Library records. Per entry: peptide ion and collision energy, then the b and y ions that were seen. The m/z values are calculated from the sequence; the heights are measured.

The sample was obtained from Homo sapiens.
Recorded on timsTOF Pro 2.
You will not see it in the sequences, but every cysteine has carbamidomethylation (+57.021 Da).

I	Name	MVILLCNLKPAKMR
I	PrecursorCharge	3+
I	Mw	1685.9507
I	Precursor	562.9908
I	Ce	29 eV
mz:672.386 ab:100 [y11(2+)]
mz:615.844 ab:94 [y10(2+)]
mz:730.439 ab:85 [y6]
mz:778.462 ab:83 [y13(2+)]
mz:559.302 ab:79 [y9(2+)]
mz:602.344 ab:71 [y5]
mz:843.523 ab:69 [y7]
mz:434.254 ab:56 [y3]
mz:1117.597 ab:50 [y9]
mz:1230.681 ab:49 [y10]
mz:728.928 ab:42 [y12(2+)]
mz:505.292 ab:37 [y4]
mz:957.566 ab:31 [y8]
mz:344.200 ab:14 [b3]
//

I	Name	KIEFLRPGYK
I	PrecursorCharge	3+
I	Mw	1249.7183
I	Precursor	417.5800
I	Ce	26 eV
mz:505.277 ab:100 [y8(2+)]
mz:310.176 ab:98 [y2]
mz:787.482 ab:98 [b6]
mz:1009.547 ab:98 [y8]
mz:367.198 ab:94 [y3]
mz:561.819 ab:73 [y9(2+)]
mz:880.504 ab:65 [y7]
mz:620.352 ab:56 [y5]
mz:464.250 ab:23 [y4]
mz:733.436 ab:21 [y6]
//

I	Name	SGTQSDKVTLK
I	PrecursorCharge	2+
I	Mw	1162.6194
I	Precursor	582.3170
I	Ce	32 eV
mz:361.245 ab:100 [y3]
mz:803.389 ab:80 [b8]
mz:260.197 ab:66 [y2]
mz:703.435 ab:66 [y6]
mz:588.408 ab:64 [y5]
mz:918.525 ab:61 [y8]
mz:460.313 ab:47 [y4]
mz:790.467 ab:46 [y7]
mz:904.437 ab:42 [b9]
mz:1019.573 ab:42 [y9]
mz:461.199 ab:18 [b5]
mz:704.321 ab:16 [b7]
//

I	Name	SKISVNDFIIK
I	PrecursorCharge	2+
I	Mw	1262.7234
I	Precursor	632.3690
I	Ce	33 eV
mz:1048.604 ab:100 [y9]
mz:935.520 ab:98 [y8]
mz:891.457 ab:51 [b8]
mz:635.376 ab:49 [y5]
mz:416.250 ab:48 [b4]
mz:520.349 ab:43 [y4]
mz:329.218 ab:30 [b3]
mz:515.319 ab:27 [b5]
mz:744.389 ab:24 [b7]
mz:749.419 ab:24 [y6]
mz:848.488 ab:12 [y7]
//

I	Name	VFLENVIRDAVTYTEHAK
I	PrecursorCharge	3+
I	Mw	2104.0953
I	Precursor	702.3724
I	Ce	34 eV
mz:425.209 ab:100 [y7(2+)]
mz:929.987 ab:98 [y16(2+)]
mz:645.826 ab:96 [y11(2+)]
mz:1003.521 ab:86 [y17(2+)]
mz:489.271 ab:84 [b4]
mz:360.228 ab:78 [b3]
mz:603.314 ab:78 [b5]
mz:355.209 ab:75 [y3]
mz:567.775 ab:63 [y10(2+)]
mz:585.299 ab:63 [y5]
mz:808.923 ab:63 [y14(2+)]
mz:1157.631 ab:63 [b10]
mz:247.144 ab:49 [b2]
mz:873.444 ab:44 [y15(2+)]
mz:543.801 ab:37 [b9(2+)]
mz:849.410 ab:35 [y7]
mz:579.319 ab:30 [b10(2+)]
mz:748.362 ab:28 [y6]
mz:474.743 ab:27 [y8(2+)]
mz:971.567 ab:27 [b8]
mz:751.902 ab:16 [y13(2+)]
mz:702.382 ab:15 [b6]
mz:1086.594 ab:15 [b9]
mz:702.367 ab:14 [y12(2+)]
mz:484.251 ab:12 [y4]
mz:948.479 ab:12 [y8]
//

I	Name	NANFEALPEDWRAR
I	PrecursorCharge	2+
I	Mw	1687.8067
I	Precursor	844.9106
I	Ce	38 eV
mz:647.278 ab:100 [b6]
mz:588.336 ab:72 [y4]
mz:300.130 ab:69 [b3]
mz:576.241 ab:64 [b5]
mz:246.156 ab:61 [y2]
mz:703.363 ab:51 [y5]
mz:1101.485 ab:49 [b10]
mz:447.199 ab:34 [b4]
mz:760.362 ab:18 [b7]
mz:929.459 ab:16 [y7]
mz:1113.580 ab:16 [y9]
mz:1443.665 ab:16 [b12]
//

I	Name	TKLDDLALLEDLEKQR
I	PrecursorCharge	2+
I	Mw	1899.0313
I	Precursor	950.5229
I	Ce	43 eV
mz:788.426 ab:100 [y6]
mz:870.493 ab:87 [b8]
mz:686.372 ab:78 [b6]
mz:1214.674 ab:59 [y10]
mz:673.399 ab:52 [y5]
mz:431.272 ab:48 [y3]
mz:458.261 ab:48 [b4]
mz:573.288 ab:48 [b5]
mz:983.577 ab:48 [b9]
mz:1327.758 ab:48 [y11]
mz:1227.647 ab:26 [b11]
mz:303.178 ab:24 [y2]
mz:757.409 ab:24 [b7]
mz:917.469 ab:24 [y7]
mz:1143.637 ab:24 [y9]
mz:1030.553 ab:22 [y8]
mz:1442.785 ab:22 [y12]
mz:1557.812 ab:22 [y13]
//

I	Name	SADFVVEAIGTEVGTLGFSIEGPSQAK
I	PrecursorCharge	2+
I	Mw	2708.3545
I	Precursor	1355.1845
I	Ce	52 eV
mz:716.357 ab:100 [y7]
mz:1391.717 ab:100 [y14]
mz:1120.563 ab:96 [y11]
mz:619.309 ab:72 [b6]
mz:829.441 ab:60 [y8]
mz:1318.652 ab:53 [b13]
mz:520.240 ab:45 [b5]
mz:1375.674 ab:45 [b14]
mz:932.472 ab:42 [b9]
mz:530.293 ab:40 [y5]
mz:916.473 ab:40 [y9]
mz:1233.647 ab:40 [y12]
mz:1334.695 ab:21 [y13]
mz:1490.785 ab:21 [y15]
mz:587.315 ab:19 [y6]
//

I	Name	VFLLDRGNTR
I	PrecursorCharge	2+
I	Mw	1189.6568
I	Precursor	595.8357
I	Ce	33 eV
mz:447.231 ab:100 [y4]
mz:247.144 ab:76 [b2]
mz:390.210 ab:67 [y3]
mz:744.440 ab:61 [b6]
mz:1016.552 ab:39 [b9]
mz:718.359 ab:31 [y6]
//

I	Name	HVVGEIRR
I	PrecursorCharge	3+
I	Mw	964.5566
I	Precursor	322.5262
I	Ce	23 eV
mz:175.119 ab:100 [y1]
mz:393.224 ab:59 [b4]
mz:729.437 ab:40 [y6]
mz:237.135 ab:30 [b2]
mz:414.756 ab:30 [y7(2+)]
mz:573.347 ab:29 [y4]
mz:635.351 ab:25 [b6]
mz:630.368 ab:14 [y5]
//